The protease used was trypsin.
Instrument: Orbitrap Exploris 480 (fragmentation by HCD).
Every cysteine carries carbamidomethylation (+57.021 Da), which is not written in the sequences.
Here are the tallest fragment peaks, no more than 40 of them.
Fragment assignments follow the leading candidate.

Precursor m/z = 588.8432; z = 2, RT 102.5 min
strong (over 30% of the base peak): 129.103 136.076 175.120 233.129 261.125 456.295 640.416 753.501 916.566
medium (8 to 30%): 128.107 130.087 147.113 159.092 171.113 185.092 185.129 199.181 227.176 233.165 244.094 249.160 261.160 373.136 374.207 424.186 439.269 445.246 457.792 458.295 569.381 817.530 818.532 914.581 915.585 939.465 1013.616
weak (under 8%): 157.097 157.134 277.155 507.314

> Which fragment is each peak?
175.120,y1 +R
456.295,y4 +PAL
569.381,y5 +I
640.416,y6 +A
753.501,y7 +L
916.566,y8 +Y
1013.616,y9 +P
507.314,y9++
261.125,b2 +YP
424.186,b3 +Y
439.269,y4-NH3
233.129,a2
157.134,internal-LA-CO
185.129,internal-LA
249.160,internal-YL-CO
277.155,internal-YL
374.207,internal-PYL
445.246,internal-PYLA
136.076,imm Y

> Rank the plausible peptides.
1. YPYLAIPALR (99%)

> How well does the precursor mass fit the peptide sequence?
Expected m/z 588.8424; deviation +1.3 ppm.